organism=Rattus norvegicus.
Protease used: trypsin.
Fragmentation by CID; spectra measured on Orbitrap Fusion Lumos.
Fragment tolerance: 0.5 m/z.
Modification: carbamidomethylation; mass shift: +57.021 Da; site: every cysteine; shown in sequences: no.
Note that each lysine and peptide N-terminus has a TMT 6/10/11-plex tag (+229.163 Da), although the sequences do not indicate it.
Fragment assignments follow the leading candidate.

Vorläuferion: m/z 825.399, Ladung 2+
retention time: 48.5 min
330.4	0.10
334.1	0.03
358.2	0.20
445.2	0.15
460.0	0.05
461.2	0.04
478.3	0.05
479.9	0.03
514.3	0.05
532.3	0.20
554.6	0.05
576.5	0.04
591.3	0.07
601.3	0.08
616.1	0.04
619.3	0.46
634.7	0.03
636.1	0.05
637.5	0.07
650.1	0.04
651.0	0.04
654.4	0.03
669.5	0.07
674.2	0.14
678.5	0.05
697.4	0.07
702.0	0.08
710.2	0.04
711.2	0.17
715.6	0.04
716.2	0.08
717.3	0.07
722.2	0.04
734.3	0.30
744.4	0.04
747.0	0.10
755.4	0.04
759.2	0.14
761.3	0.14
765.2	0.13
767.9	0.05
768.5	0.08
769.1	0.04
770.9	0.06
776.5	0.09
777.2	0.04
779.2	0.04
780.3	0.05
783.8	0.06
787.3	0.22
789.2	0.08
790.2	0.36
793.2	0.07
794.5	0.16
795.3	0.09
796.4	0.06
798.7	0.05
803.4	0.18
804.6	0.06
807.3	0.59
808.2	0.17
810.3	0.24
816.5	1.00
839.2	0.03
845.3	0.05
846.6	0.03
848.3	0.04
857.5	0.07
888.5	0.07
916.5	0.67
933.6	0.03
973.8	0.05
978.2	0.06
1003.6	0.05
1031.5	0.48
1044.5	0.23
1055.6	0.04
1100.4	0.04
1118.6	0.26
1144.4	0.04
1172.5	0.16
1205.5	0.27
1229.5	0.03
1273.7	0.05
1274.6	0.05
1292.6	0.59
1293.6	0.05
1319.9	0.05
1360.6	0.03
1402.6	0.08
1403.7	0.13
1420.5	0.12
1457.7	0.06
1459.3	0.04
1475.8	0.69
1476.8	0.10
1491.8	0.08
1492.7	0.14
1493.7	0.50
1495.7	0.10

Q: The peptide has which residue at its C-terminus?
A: Residue: arginine (R).

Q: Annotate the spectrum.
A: 478.3 y4; 734.3 y6; 1031.5 y9; 1118.6 y10; 1205.5 y11; 1292.6 y12; 358.2 b1; 445.2 b2; 532.3 b3; 619.3 b4; 787.3 b6; 916.5 b7; 1044.5 b8; 1172.5 b9; 1273.7 b10; 1360.6 b11; 1475.8 b12; 845.3 y7-H2O; 1100.4 y10-H2O; 1274.6 y12-H2O; 514.3 b3-H2O; 601.3 b4-H2O; 1457.7 b12-H2O; 591.3 a4; 888.5 a7; 716.2 b5 or y6-H2O; 816.5 p-H2O^2; 1293.6 y12+i; 1476.8 b12+i

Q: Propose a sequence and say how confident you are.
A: QSSSPAEQQTSDR - very strong, 99%